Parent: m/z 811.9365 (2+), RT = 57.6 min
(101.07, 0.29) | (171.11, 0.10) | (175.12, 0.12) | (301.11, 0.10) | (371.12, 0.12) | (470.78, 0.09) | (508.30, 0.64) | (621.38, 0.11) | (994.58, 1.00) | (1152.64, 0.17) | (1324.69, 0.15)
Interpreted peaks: 175.12 (y1), 508.30 (y4), 621.38 (y5), 994.58 (y8), 1152.64 (y10), 1324.69 (y12), 171.11 (b2), 301.11 (int QGD), 101.07 (imm Q)
Top hit: VAQGDSAPYLLPHVR [99%]
Mods: none | Theoretical neutral mass: 1621.8576 Da | Intensity explained: 93% | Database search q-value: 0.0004

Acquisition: FLAG immunoprecipitation from cell lysates; reduction with TCEP, alkylation with iodoacetamide, trypsin digestion 16 h at 37 °C, C18 cleanup; LC-MS/MS on Orbitrap, Proteome Discoverer results. Conditions of this sample: organism: Mycobacterium smegmatis; material: cell lysate immunoprecipitate; treatment: anti-FLAG pull-down; time: 12 h growth. Digestion: trypsin. Fragmentation by HCD; spectra measured on orbitrap.